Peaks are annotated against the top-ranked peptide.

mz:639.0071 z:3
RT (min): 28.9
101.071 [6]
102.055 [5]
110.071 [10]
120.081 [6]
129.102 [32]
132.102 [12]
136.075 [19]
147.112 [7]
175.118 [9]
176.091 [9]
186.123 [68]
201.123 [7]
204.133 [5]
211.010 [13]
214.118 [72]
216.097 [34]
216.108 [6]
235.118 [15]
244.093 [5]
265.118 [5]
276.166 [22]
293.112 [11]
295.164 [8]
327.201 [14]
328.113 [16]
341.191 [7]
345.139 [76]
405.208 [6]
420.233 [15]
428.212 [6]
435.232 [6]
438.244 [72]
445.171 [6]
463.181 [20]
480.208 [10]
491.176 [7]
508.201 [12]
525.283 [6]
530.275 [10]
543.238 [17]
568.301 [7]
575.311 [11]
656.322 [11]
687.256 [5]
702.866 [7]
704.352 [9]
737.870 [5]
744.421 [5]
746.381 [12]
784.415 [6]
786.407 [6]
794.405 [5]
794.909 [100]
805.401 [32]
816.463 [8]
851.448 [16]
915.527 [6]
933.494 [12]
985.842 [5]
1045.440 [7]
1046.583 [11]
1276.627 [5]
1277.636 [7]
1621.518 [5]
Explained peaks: 175.118 (y1) | 276.166 (y2) | 405.208 (y3) | 575.311 (y5) | 704.352 (y6) | 805.401 (y7) | 933.494 (y8) | 1046.583 (y9) | 1276.627 (y11) | 702.866 (y12²⁺) | 746.381 (y13²⁺) | 794.909 (y14²⁺) | 530.275 (y14³⁺) | 851.448 (y15²⁺) | 214.118 (b2) | 327.201 (b3) | 737.870 (y13-NH3²⁺) | 186.123 (a2) | 428.212 (internal PSKD) | 543.238 (internal PSKDD) | 656.322 (internal PSKDDI) | 102.055 (imm(E)) | 1277.636 (y11 isotope)
Ranked matches:
- NVIPSKDDIKTEAVETR, probability 99%
Monoisotopic mass: 1914.0058 Da | Precursor mass error: -3.3 ppm | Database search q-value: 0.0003 | Source protein: Microtubule-associated protein futsch-like (LOC116298974, A0A6P8ICI1) | Protein positions: 297-313 | Neutral mass: 1913.999 Da | Residues the ladder does not order: N1-V2, A13-V14

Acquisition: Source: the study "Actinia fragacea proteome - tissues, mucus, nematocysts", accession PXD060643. The specimen is from Actinia fragacea. Conditions of this sample: extract: SDT buffer protein extract, trypsin digest. Digestion enzyme: trypsin. Instrument: Q Exactive HF.